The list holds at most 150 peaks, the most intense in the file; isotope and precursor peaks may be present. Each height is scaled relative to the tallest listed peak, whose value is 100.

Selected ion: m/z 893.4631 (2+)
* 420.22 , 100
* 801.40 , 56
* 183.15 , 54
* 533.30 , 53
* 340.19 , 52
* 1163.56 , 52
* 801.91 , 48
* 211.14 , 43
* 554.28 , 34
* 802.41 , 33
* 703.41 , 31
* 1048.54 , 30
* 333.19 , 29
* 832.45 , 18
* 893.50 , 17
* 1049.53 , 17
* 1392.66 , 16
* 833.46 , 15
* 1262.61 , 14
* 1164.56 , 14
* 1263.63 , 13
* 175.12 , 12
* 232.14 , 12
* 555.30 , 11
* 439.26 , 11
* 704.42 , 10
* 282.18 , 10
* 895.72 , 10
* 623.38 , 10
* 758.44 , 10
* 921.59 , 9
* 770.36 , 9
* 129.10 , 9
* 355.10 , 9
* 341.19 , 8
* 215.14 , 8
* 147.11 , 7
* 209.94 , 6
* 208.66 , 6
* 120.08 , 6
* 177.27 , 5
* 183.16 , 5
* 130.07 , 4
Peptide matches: {"ALPIQ(+0.98)VDSEEGLLSTGR": 0.99}
Modifications: deamidation on Q5
Precursor mass error: -2.2 ppm
Matched intensity: 71%
Backbone bonds with an ion: 12 of 16
Taxon: Homo sapiens
Precursor neutral mass: 1784.912 Da
Peak annotations:
420.22: y4
801.40: y15²⁺
183.15: internal LP-CO
533.30: y5
340.19: internal PIQ(+0.98)
1163.56: y11
211.14: internal LP
554.28: internal PIQ(+0.98)VD
703.41: y7
1048.54: y10
333.19: y3
832.45: y8
833.46: y8 M+1
1262.61: y12
1164.56: y11 M+1
175.12: y1
232.14: y2
704.42: y7 M+1
282.18: b3
623.38: b6
341.19: internal PIQ(+0.98) M+1

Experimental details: Sample origin: Homo sapiens. These are HCD spectra.